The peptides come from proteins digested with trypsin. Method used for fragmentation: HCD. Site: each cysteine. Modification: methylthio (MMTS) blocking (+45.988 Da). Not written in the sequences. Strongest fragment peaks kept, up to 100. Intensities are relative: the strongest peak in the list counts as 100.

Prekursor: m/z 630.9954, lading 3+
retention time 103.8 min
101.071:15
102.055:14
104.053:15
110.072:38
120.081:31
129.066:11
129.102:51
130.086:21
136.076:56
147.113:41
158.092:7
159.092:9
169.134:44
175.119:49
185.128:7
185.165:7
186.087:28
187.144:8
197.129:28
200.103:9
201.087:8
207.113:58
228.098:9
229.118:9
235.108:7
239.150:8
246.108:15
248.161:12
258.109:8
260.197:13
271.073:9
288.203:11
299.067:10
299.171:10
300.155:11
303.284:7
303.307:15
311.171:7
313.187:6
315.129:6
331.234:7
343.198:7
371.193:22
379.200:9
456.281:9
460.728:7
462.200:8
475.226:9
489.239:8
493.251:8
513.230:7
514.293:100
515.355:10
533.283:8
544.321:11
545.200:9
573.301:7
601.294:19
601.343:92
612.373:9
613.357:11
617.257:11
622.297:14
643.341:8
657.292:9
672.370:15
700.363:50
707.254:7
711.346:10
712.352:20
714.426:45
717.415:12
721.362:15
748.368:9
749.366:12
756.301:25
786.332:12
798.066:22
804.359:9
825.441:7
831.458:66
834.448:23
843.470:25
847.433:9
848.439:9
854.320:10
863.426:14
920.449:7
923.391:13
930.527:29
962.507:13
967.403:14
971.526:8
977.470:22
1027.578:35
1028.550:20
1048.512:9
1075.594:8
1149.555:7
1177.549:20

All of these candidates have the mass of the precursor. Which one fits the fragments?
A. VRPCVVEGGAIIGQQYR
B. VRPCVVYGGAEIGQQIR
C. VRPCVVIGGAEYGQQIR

B, i.e. VRPCVVYGGAEIGQQIR. b and y ions that find a matching peak: 3 for A, 17 for B and 6 for C.

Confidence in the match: 99%
Assignments: y(5) (601.34), Y immonium (136.08), b(6) (700.36), y(1) (175.12), y(6) (714.43), b(2)-NH3^2 (120.08), int GGA (186.09), y(7) (843.47), b(9) (977.47), int GAEI (371.19), b(11) (1177.55), y(10) (1028.55), b(5) (601.29), Q immonium (101.07), a(6) (672.37), E immonium (102.06), b(7) (863.43), y(4) (544.32), y(2) (288.20), int EIG (300.16), int IGQ (299.17), b(10) (1048.51), y(9) (971.53), b(2)-NH3 (239.15), b(9)^2 (489.24), int GAE (258.11), a(11) (1149.56), a(5) (573.30), b(8)^2 (460.73), y(1)-NH3 (158.09), b(8) (920.45), int GGAE (315.13)
Probably mixed in: KGDQCEFLHEYDMTK, charge 3, m/z 630.60; its peaks: y(1) (147.11), y(2) (248.16), y(3) (379.20), y(5) (657.29), b(6) (707.25), y(6) (786.33), b(7) (854.32), y(7) (923.39), b(8) (967.40)